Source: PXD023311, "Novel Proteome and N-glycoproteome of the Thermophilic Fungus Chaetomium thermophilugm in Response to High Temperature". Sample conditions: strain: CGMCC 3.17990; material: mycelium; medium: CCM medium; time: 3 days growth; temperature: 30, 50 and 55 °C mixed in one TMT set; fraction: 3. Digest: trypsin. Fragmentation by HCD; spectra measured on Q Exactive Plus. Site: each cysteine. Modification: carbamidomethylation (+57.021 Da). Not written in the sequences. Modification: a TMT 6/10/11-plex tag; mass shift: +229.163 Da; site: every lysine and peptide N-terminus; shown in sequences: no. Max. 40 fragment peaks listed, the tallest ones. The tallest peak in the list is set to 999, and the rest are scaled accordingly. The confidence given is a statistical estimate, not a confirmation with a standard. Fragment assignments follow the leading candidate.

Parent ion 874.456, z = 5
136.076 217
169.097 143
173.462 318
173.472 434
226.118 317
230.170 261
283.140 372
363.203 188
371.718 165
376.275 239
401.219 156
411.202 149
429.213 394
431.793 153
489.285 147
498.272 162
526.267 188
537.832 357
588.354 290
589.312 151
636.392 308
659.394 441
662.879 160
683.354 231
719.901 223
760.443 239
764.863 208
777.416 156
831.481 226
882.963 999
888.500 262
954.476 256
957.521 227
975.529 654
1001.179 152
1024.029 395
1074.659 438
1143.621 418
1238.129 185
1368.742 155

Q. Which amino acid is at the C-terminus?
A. K = lysine.

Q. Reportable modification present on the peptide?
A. None to report.

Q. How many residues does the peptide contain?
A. Its length is 36 residues.

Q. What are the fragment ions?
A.
| m/z | ion |
|---|---|
| 376.28 | y1 |
| 431.79 | y3(2+) |
| 1074.66 | y5 |
| 537.83 | y5(2+) |
| 662.88 | y7(2+) |
| 719.90 | y8(2+) |
| 777.42 | y9(2+) |
| 882.96 | y11(2+) |
| 1024.03 | y14(2+) |
| 1238.13 | y18(2+) |
| 489.29 | b3 |
| 588.35 | b4 |
| 659.39 | b5 |
| 760.44 | b6 |
| 831.48 | b7 |
| 888.50 | b8 |
| 975.53 | b9 |
| 1143.62 | b11 |
| 1368.74 | b13 |
| 957.52 | b9-18 |
| 169.10 | int(PA) |
| 226.12 | int(PQ) |
| 283.14 | int(PGQ) |
| 363.20 | int(PPPA) |
| 429.21 | int(PPFS) |
| 526.27 | int(PPFSP) |
| 136.08 | immonium Y |
| 230.17 | tag ion |

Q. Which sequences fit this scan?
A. TASVATAGSPAPQPPFSPPPAYPGQPNDNSYPDEKK
Match confidence: near certain, 99%
Not ruled out: none in contention

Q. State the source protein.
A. Altered inheritance of mitochondria protein 24, mitochondrial (CTHT_0051310, G0SDC7, Chaetomium thermophilum), residues 140 to 175.